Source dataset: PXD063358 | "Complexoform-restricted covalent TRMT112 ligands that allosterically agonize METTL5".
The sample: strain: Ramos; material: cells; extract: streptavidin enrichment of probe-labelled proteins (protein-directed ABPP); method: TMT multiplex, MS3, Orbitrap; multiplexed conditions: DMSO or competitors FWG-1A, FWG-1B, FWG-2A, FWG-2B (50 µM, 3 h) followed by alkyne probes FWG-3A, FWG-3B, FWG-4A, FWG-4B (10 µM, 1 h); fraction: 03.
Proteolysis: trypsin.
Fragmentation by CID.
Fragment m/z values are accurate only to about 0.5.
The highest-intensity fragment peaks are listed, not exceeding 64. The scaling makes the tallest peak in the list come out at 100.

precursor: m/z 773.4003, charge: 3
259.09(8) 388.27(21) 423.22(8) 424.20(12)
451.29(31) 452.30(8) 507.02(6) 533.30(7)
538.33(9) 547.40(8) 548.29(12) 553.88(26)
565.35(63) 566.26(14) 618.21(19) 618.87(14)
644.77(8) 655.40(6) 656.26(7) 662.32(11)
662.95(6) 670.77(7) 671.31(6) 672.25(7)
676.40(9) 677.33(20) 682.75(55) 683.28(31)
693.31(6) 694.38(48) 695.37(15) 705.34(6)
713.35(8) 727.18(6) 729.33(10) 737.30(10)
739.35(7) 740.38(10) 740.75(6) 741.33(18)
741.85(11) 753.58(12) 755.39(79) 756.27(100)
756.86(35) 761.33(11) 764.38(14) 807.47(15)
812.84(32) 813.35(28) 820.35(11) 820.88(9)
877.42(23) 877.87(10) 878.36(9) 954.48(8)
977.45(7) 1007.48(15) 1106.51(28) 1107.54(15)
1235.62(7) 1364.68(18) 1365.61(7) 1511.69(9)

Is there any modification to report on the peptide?
Yes (a TMTpro tag on the N-terminus and a TMTpro tag on K14).

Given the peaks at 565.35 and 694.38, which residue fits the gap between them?
A residue mass of 129.04, that of glutamate (E), matches the observed gap of 129.03.

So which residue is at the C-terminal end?
K (lysine).

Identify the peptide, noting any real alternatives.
{"[TMTpro]-DLETDEVEEFLENK[TMTpro]": "near certain"}

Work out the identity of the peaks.
y1	451.29
y2	565.35
y3	694.38
y4	807.47
y5	954.48
y8^2+	656.26
b2	533.30
b3	662.32
b6	1007.48
b7	1106.51
b7^2+	553.88
b8	1235.62
b8^2+	618.21
b9	1364.68
b9^2+	682.75
b10	1511.69
b10^2+	756.27
b11^2+	812.84
b12^2+	877.42
y2-H2O	547.40
y2-NH3	548.29
y3-H2O	676.40
y3-NH3	677.33
y11-NH3^2+ or y11-H2O^2+	820.35
y1 isotope	452.30
y2 isotope	566.26
y3 isotope	695.37
b7 isotope	1107.54
b9 isotope	1365.61